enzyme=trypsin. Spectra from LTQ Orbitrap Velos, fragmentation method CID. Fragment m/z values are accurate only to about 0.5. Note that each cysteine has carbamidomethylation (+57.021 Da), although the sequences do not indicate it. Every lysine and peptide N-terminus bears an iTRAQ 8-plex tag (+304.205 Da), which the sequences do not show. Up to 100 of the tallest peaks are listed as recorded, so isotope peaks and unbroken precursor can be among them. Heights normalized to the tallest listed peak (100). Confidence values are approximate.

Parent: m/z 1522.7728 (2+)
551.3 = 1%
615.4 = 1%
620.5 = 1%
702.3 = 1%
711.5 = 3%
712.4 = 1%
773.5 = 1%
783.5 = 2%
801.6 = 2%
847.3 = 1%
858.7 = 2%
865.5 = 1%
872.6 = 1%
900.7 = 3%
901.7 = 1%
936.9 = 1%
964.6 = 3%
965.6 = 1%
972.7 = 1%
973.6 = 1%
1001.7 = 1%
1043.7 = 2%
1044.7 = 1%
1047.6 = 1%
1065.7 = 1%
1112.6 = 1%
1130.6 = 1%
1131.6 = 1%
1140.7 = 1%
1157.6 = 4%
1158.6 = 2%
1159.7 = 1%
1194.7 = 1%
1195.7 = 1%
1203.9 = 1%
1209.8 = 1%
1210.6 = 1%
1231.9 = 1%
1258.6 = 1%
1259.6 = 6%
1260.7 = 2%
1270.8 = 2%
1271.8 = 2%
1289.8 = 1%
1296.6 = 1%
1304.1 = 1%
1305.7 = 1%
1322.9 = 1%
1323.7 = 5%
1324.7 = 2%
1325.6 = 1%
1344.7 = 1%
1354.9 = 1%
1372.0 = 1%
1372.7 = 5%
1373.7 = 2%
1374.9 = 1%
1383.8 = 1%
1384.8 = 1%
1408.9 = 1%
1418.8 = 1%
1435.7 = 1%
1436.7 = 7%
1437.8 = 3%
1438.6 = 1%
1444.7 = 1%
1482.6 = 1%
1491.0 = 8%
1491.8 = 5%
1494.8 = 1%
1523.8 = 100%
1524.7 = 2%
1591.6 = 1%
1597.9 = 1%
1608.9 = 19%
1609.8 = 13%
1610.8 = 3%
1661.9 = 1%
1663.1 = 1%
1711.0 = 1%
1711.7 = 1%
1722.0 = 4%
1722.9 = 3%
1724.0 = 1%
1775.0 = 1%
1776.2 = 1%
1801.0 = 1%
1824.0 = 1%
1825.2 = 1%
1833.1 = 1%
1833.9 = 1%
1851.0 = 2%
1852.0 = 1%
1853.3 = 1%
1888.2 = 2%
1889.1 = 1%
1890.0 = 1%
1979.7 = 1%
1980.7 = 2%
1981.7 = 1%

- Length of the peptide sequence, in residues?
  The peptide has 23 residues.

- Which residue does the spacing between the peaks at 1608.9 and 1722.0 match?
  The step is 113.1; leucine or isoleucine (L/I) has residue mass 113.1 and matches it.

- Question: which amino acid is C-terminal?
  That is arginine (R).

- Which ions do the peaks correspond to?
  y14	1608.9
y14 iso1	1609.8
b9	1436.7
b8	1323.7
y10	1157.6
y15	1722.0
b9 iso1	1437.8
y15 iso1	1722.9
y6	711.5
b5	964.6
y16	1851.0
b13	1888.2
y7	858.7
y10 iso1	1158.6
b8 iso1	1324.7
y11	1270.8
y9	1043.7
y12	1383.8
y16 iso1	1852.0
b12	1775.0
b7	1194.7
y8	972.7
b2	615.4
y6 iso1	712.4
b5 iso1	965.6
b11	1661.9
b6-H2O	1047.6
y12 iso1	1384.8
b7 iso1	1195.7
b13 iso1	1889.1
b11 iso1	1663.1
y9 iso1	1044.7
b4	865.5
y10-NH3	1140.7
y13-NH3	1494.8
b9-H2O	1418.8
b6	1065.7
y8 iso1	973.6
y16-H2O	1833.1
b8-H2O	1305.7
y16-H2O iso1	1833.9
b12 iso1	1776.2
b3	702.3

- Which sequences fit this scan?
  M[Oxidation]YSYVTEELPQLINANFPVDPQR (confidence 0.99)